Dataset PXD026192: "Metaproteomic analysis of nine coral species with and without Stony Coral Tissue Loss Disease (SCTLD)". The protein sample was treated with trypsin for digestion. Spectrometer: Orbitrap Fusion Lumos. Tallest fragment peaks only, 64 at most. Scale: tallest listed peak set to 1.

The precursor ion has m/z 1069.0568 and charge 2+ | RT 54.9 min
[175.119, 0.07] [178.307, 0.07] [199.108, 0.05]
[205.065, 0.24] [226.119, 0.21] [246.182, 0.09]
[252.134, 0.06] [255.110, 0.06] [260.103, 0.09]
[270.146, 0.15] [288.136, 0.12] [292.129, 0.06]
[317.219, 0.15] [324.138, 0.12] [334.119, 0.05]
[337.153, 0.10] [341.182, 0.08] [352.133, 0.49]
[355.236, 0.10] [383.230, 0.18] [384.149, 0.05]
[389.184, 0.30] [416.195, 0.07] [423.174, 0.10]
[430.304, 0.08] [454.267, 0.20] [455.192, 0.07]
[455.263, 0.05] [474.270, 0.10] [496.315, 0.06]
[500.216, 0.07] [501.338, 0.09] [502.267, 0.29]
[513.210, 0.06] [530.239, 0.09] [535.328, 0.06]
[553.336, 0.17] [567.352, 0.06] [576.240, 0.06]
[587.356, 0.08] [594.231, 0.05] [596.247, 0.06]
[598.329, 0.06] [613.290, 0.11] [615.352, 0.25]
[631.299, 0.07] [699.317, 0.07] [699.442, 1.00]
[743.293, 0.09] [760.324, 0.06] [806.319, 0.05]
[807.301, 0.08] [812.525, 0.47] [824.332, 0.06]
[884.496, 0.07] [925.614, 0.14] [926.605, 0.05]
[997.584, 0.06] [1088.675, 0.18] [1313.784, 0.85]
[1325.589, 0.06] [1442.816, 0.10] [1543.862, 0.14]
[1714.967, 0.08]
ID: none found